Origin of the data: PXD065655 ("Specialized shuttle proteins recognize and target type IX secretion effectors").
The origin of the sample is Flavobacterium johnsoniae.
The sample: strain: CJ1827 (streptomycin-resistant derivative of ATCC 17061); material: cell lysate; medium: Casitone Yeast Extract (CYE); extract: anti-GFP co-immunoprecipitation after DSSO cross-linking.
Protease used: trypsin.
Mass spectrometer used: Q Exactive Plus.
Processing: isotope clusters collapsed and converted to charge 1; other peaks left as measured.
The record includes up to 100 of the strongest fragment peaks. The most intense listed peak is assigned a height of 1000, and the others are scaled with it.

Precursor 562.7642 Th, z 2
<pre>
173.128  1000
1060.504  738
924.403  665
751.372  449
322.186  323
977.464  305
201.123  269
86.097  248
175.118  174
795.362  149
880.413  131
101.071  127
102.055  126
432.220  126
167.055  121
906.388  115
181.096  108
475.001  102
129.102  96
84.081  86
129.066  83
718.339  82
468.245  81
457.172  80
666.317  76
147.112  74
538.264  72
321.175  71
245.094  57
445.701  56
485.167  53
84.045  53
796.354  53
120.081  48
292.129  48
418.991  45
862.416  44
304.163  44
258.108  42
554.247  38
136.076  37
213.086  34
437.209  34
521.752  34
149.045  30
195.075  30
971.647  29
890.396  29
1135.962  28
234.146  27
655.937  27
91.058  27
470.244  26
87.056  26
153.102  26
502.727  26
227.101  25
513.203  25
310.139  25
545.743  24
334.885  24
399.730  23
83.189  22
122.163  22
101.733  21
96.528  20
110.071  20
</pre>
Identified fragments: y1 +R (175.118), y2 +F (322.186), y3 +D (437.209), y4 +T (538.264), y5 +Q (666.317), y6 +E (795.362), y7 +E (924.403), b2 +SI (201.123), y7-H2O (906.388), a2 (173.128), prec-NH3²⁺ (554.247), internal EQ (258.108), immonium E-H2O (84.045), immonium L/I (86.097), immonium Q (101.071), immonium E (102.055), immonium F (120.081)
Peptide call: SIEEQTDFR
Reliability: 0.99
Mods: none
Chemical formula: C47H73N13O19
Theoretical neutral mass: 1123.5146 Da
Mass error: -0.6 ppm
Bonds covered: 7 of 8